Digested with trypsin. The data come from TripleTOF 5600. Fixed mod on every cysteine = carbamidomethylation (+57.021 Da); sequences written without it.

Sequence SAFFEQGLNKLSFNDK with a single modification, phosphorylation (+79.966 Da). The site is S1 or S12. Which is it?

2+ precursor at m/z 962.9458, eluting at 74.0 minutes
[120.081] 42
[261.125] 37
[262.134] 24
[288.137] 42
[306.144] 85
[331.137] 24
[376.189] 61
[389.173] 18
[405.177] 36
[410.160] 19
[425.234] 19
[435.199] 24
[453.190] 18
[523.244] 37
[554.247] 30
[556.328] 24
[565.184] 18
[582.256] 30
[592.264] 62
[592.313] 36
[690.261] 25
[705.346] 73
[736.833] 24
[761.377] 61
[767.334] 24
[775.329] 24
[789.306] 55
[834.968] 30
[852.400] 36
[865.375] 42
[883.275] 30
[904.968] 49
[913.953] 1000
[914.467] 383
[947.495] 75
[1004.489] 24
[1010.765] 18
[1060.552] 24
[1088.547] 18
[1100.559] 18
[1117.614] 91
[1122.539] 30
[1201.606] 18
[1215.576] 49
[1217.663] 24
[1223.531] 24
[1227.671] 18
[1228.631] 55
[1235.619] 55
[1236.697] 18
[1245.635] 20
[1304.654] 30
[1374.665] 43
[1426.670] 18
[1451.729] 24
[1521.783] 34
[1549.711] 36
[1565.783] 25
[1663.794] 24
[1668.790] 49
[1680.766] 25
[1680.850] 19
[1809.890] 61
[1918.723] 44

The answer is S12, corresponding to SAFFEQGLNKLS[Phospho]FNDK. What is seen for b3+ at 306.144, y10+ at 1215.576 and b11+ at 1235.619 fits S12 and does not fit S1.

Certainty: firm
Labelled peaks: [(376.189, "y3+"), (523.244, "y4+"), (690.261, "y5+"), (1215.576, "y10+"), (736.833, "y12++"), (306.144, "b3+"), (582.256, "b5+"), (767.334, "b7+"), (1122.539, "b10+"), (1235.619, "b11+"), (1549.711, "b13+"), (592.264, "y5-H3PO4+"), (705.346, "y6-H3PO4+"), (947.495, "y8-H3PO4+"), (1117.614, "y10-H3PO4+"), (1245.635, "y11-H3PO4+"), (1521.783, "y13-H3PO4+"), (761.377, "y13-H3PO4++"), (288.137, "b3-H2O+"), (435.199, "b4-H2O+"), (1304.654, "b12-H3PO4+"), (1451.729, "b13-H3PO4+"), (1565.783, "b14-H3PO4+"), (913.953, "p-H3PO4++"), (405.177, "int FEQ"), (120.081, "imm(F)")]